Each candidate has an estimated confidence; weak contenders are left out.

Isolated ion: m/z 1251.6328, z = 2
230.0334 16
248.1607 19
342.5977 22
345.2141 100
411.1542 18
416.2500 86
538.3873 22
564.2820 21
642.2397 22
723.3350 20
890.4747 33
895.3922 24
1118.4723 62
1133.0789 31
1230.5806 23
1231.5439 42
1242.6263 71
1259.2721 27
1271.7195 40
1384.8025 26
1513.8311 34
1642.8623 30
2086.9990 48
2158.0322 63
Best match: ESLETYHEELGTTLGEALLAPTK 0.90
Mods: none
Elemental formula: C110H176N26O40
Calculated mass: 2501.2537 Da
Share of listed intensity explained: 75%
Cleavages seen: 9 of 22
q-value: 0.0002
Protein match: Phosphoribosylformylglycinamidine cyclo-ligase (purM, B0MGP9)
Position in protein: 202-224
Taxon: Anaerostipes caccae
Measured neutral mass: 2501.251 Da
Order not fixed by the main ion series: E1-Y6, G11-E16, A17-L19, T22-K23
Ions assigned: 345.2141 [y3], 416.2500 [y4], 1242.6263 [parent-H2O++], 2158.0322 [b20], 1118.4723 [b9], 2086.9990 [b19], 1231.5439 [b10], 1271.7195 [y13], 1513.8311 [y15], 890.4747 [y17++], 1642.8623 [y16], 1384.8025 [y14], 895.3922 [b16++], 248.1607 [y2]

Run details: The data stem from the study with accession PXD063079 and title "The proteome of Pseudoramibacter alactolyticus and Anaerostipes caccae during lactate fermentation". Organisms in this study: Anaerostipes caccae and Pseudoramibacter alactolyticus. Proteins were subjected to digestion with trypsin. Instrument used: Q Exactive. Fragmentation used: HCD.